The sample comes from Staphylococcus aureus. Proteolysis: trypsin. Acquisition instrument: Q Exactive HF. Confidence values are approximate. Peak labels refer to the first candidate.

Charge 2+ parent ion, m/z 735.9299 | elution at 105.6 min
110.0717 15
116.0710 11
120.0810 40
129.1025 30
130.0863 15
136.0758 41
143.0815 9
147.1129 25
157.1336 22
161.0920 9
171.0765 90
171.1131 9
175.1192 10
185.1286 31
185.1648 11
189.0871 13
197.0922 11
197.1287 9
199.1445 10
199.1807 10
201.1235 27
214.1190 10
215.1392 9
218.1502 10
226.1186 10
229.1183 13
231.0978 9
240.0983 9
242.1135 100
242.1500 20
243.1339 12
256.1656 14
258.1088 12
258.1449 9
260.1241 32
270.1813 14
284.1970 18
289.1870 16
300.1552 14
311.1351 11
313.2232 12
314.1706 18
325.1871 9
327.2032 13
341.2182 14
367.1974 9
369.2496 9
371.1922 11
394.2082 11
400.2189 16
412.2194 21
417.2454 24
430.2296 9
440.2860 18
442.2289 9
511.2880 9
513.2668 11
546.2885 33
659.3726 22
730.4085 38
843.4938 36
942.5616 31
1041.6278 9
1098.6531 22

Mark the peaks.
129.10: y1-H2O
130.09: y1-NH3
143.08: AA internal
147.11: y1
157.13: AL-CO internal
161.09: a2
171.08: b2-H2O
171.11: LG internal
185.13: AL internal
189.09: b2
199.14: VV internal
201.12: y2-NH3
215.14: IE-CO internal
218.15: y2
240.10: EQ-H2O internal
242.11: b3-H2O
242.15: ALG internal
243.13: IE internal
256.17: GVV internal
258.11: EQ internal
260.12: b3
270.18: LGV internal
284.20: VIA internal
289.19: y3
314.17: AIE internal
341.22: ALGV internal
369.25: LGVV internal
371.19: IEQ internal
400.22: y4-NH3
412.22: b5-H2O
417.25: y4
430.23: b5
442.23: AIEQ internal
511.29: b6-H2O
546.29: y5
659.37: y6
730.41: y7
843.49: y8
942.56: y9
1041.63: y10
1098.65: y11

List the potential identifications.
{"STALGVVIAIEQAAK": 0.99}